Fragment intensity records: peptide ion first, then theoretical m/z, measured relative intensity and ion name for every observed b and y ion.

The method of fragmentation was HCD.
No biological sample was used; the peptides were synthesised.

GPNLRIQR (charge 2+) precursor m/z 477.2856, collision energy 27
```text
779.452 | 36 b(7)
651.394 | 6 b(6)
538.310 | 10 b(5)
400.248 | 3 y(6)++
382.208 | 5 b(4)
343.227 | 4 y(5)++
303.178 | 8 y(2)
269.124 | 6 b(3)
175.119 | 100 y(1)
155.081 | 6 b(2)
```

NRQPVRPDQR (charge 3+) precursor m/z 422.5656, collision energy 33
```text
595.331 | 5 b(5)
576.323 | 10 y(9)++
546.289 | 6 b(9)++
515.257 | 18 y(4)
498.273 | 7 y(8)++
482.260 | 100 b(8)++
434.243 | 16 y(7)++
418.204 | 2 y(3)
399.210 | 21 b(3)
385.717 | 1 y(6)++
376.220 | 12 b(6)++
303.178 | 77 y(2)
271.151 | 7 b(2)
258.132 | 4 y(4)++
248.635 | 2 b(4)++
200.109 | 2 b(3)++
175.119 | 22 y(1)
```

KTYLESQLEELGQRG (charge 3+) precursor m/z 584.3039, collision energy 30
```text
1221.600 | 11 b(10)
1092.557 | 9 b(9)
963.515 | 17 b(8)
901.474 | 11 y(8)
850.430 | 35 b(7)
788.390 | 41 y(7)
722.372 | 5 b(6)
659.347 | 52 y(6)
635.340 | 19 b(5)
546.782 | 2 b(9)++
530.305 | 42 y(5)
506.297 | 7 b(4)
482.261 | 2 b(8)++
451.241 | 3 y(8)++
425.719 | 3 b(7)++
417.220 | 100 y(4)
393.213 | 3 b(3)
360.199 | 10 y(3)
265.656 | 5 y(5)++
232.140 | 5 y(2)
230.150 | 2 b(2)
```

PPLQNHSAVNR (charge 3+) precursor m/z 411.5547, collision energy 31
```text
925.460 | 16 y(8)
797.401 | 27 y(7)
683.358 | 18 y(6)
568.302 | 100 y(10)++
550.298 | 18 b(5)
546.299 | 61 y(5)
519.776 | 33 y(9)++
463.234 | 23 y(8)++
459.267 | 38 y(4)
423.217 | 7 b(8)++
399.204 | 18 y(7)++
388.230 | 15 y(3)
387.698 | 7 b(7)++
344.182 | 16 b(6)++
342.183 | 5 y(6)++
289.162 | 7 y(2)
195.113 | 6 b(2)
175.119 | 23 y(1)
```

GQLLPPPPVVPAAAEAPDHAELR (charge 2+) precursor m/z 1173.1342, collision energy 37
```text
1934.013 | 18 y(19)
1836.960 | 20 y(18)
1739.907 | 25 y(17)
1642.855 | 20 y(16)
1545.802 | 5 y(15)
1446.734 | 12 y(14)
1347.665 | 100 y(13)
1250.612 | 6 y(12)
1179.575 | 8 y(11)
1108.538 | 10 y(10)
1037.501 | 5 y(9)
967.510 | 22 y(19)++
918.984 | 24 y(18)++
908.458 | 17 y(8)
870.457 | 56 y(17)++
837.421 | 13 y(7)
821.931 | 7 y(16)++
674.336 | 13 y(13)++
625.342 | 96 y(5)
488.283 | 13 y(4)
299.171 | 51 b(3)
288.203 | 11 y(2)
186.087 | 83 b(2)
175.119 | 11 y(1)
```

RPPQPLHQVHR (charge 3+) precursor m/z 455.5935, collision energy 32
```text
1111.612 | 2 y(9)
1053.595 | 3 b(9)
1014.559 | 1 y(8)
954.527 | 1 b(8)
886.501 | 15 y(7)
826.468 | 10 b(7)
789.448 | 7 y(6)
689.409 | 49 b(6)
676.364 | 69 y(5)
604.836 | 20 y(10)++
595.831 | 4 b(10)++
576.325 | 3 b(5)
556.310 | 6 y(9)++
539.305 | 74 y(4)
527.301 | 6 b(9)++
507.783 | 1 y(8)++
479.272 | 100 b(4)
477.767 | 23 b(8)++
443.754 | 13 y(7)++
413.738 | 19 b(7)++
411.246 | 36 y(3)
395.228 | 2 y(6)++
351.214 | 4 b(3)
345.208 | 3 b(6)++
338.686 | 40 y(5)++
312.178 | 13 y(2)
288.666 | 15 b(5)++
270.156 | 1 y(4)++
254.161 | 15 b(2)
240.140 | 31 b(4)++
206.127 | 1 y(3)++
176.111 | 2 b(3)++
175.119 | 35 y(1)
156.593 | 1 y(2)++
```

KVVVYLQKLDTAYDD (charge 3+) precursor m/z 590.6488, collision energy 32
```text
1186.719 | 4 b(10)
1071.693 | 4 b(9)
958.608 | 4 b(8)
940.426 | 2 y(8)
830.513 | 16 b(7)
818.951 | 9 b(14)++
702.455 | 19 b(6)
679.906 | 12 b(12)++
644.387 | 6 b(11)++
593.863 | 12 b(10)++
589.371 | 33 b(5)
426.307 | 34 b(4)
412.135 | 10 y(3)
327.239 | 21 b(3)
249.072 | 100 y(2)
228.171 | 13 b(2)
134.045 | 82 y(1)
```

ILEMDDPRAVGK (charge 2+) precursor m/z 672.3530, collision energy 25
```text
1230.615 | 5 y(11)
1197.593 | 3 b(11)
1140.572 | 8 b(10)
1117.531 | 43 y(10)
1041.503 | 2 b(9)
988.488 | 21 y(9)
970.466 | 2 b(8)
857.448 | 16 y(8)
742.421 | 13 y(7)
717.312 | 34 b(6)
627.394 | 100 y(6)
615.811 | 40 y(11)++
602.285 | 8 b(5)
559.269 | 44 y(10)++
494.748 | 9 y(9)++
487.258 | 2 b(4)
374.240 | 2 y(4)
356.218 | 20 b(3)
314.200 | 2 y(6)++
303.203 | 2 y(3)
227.175 | 34 b(2)
204.134 | 10 y(2)
147.113 | 4 y(1)
```

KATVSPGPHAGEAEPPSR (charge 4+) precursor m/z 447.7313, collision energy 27
```text
1204.571 | 2 y(12)
1003.532 | 1 b(11)
946.510 | 1 b(10)
875.473 | 2 b(9)
738.414 | 1 b(8)
694.831 | 1 y(14)++
666.831 | 35 b(14)++
651.315 | 2 y(13)++
641.362 | 1 b(7)
602.309 | 83 b(13)++
585.299 | 1 y(5)
574.278 | 1 y(11)++
566.791 | 57 b(12)++
525.752 | 1 y(10)++
502.270 | 7 b(11)++
487.287 | 5 b(5)
473.759 | 7 b(10)++
456.257 | 100 y(4)
438.240 | 10 b(9)++
400.255 | 7 b(4)
359.204 | 56 y(3)
301.187 | 2 b(3)
292.674 | 1 b(6)++
262.151 | 4 y(2)
244.147 | 1 b(5)++
228.632 | 72 y(4)++
200.139 | 3 b(2)
180.106 | 2 y(3)++
175.119 | 4 y(1)
```

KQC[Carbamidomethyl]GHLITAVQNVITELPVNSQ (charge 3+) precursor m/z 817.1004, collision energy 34
```text
1236.652 | 7 b(11)
1108.596 | 17 b(20)++
1108.593 | 17 b(10)
1009.525 | 10 b(9)
953.514 | 8 b(17)++
896.972 | 8 b(16)++
837.440 | 18 b(7)
781.927 | 15 b(14)++
725.385 | 52 b(13)++
724.356 | 23 b(6)
675.851 | 50 b(12)++
657.357 | 7 y(6)
618.830 | 20 b(11)++
611.272 | 9 b(5)
554.800 | 16 b(10)++
544.273 | 41 y(5)
505.266 | 21 b(9)++
469.747 | 11 b(8)++
362.682 | 8 b(6)++
348.151 | 20 y(3)
234.108 | 48 y(2)
147.076 | 100 y(1)
```

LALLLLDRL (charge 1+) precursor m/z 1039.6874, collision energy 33
```text
926.603 | 100 y(8)
908.593 | 10 b(8)
637.465 | 3 b(6)
629.398 | 4 y(5)
524.381 | 17 b(5)
516.314 | 3 y(4)
411.297 | 31 b(4)
403.230 | 4 y(3)
298.213 | 33 b(3)
288.203 | 53 y(2)
185.128 | 7 b(2)
```

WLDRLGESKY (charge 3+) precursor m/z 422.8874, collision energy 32
```text
967.484 | 4 y(8)
957.479 | 3 b(8)
870.447 | 4 b(7)
852.457 | 2 y(7)
696.356 | 3 y(6)
583.272 | 8 y(5)
543.291 | 19 b(9)++
540.788 | 85 y(9)++
526.251 | 4 y(4)
484.246 | 38 y(8)++
479.243 | 3 b(8)++
435.727 | 1 b(7)++
426.732 | 17 y(7)++
397.208 | 28 y(3)
310.176 | 30 y(2)
199.108 | 4 y(3)++
182.081 | 100 y(1)
```

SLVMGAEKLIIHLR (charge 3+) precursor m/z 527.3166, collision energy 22
```text
1042.597 | 2 b(10)
929.512 | 5 b(9)
816.428 | 1 b(8)
703.415 | 2 b(13)++
690.413 | 100 y(12)++
651.430 | 3 y(5)
646.873 | 1 b(12)++
640.879 | 58 y(11)++
578.344 | 1 b(11)++
575.359 | 34 y(10)++
546.848 | 2 y(9)++
538.346 | 11 y(4)
521.802 | 2 b(10)++
511.329 | 2 y(8)++
465.260 | 3 b(9)++
431.232 | 3 b(4)
425.262 | 4 y(3)
408.718 | 1 b(8)++
326.219 | 1 y(5)++
300.192 | 16 b(3)
288.203 | 1 y(2)
269.677 | 3 y(4)++
201.123 | 30 b(2)
175.119 | 1 y(1)
```

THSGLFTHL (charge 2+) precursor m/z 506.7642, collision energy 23
```text
881.426 | 2 b(8)
774.414 | 100 y(7)
744.367 | 11 b(7)
687.382 | 17 y(6)
643.320 | 6 b(6)
630.361 | 2 y(5)
517.277 | 5 y(4)
496.251 | 3 b(5)
456.240 | 26 y(8)++
441.217 | 33 b(8)++
383.167 | 1 b(4)
370.208 | 6 y(3)
326.146 | 11 b(3)
269.161 | 15 y(2)
239.114 | 79 b(2)
```